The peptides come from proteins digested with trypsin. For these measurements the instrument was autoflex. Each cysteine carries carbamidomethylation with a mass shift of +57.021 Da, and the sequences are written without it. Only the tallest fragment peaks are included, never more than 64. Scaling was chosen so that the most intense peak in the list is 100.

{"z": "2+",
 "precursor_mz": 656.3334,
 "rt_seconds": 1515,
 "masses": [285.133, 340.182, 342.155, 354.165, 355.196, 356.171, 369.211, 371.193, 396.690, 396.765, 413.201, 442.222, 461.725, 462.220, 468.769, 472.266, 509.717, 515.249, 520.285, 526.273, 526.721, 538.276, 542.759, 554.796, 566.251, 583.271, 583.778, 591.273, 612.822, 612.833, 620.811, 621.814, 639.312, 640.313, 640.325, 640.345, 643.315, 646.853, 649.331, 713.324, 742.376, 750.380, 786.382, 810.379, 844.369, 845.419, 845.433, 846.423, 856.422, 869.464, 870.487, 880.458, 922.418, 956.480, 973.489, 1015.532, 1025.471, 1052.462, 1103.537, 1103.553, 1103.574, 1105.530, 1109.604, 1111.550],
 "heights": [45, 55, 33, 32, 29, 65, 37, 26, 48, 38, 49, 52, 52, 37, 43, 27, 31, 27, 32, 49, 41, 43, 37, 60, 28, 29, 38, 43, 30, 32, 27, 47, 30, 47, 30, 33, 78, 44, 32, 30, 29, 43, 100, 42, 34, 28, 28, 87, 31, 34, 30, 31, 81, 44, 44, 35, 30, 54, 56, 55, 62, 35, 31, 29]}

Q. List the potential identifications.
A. AHFGIHEEMLK
ID confidence: near certain

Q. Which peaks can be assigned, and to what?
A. 342.16: internal HFG | 356.17: b3 | 396.69: b7++ | 413.20: b4 | 520.29: y4 | 526.27: b5 | 583.27: b10++ | 583.78: b10++ isotope | 620.81: y10++ | 649.33: y5 | 786.38: y6 | 956.48: y8 | 1052.46: b9 | 1103.55: y9

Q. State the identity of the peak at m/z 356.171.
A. m/z 356.171 is labelled b3, which refers to the first 3 residues (AHF), charge 1+.

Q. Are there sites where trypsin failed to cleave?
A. Zero missed sites.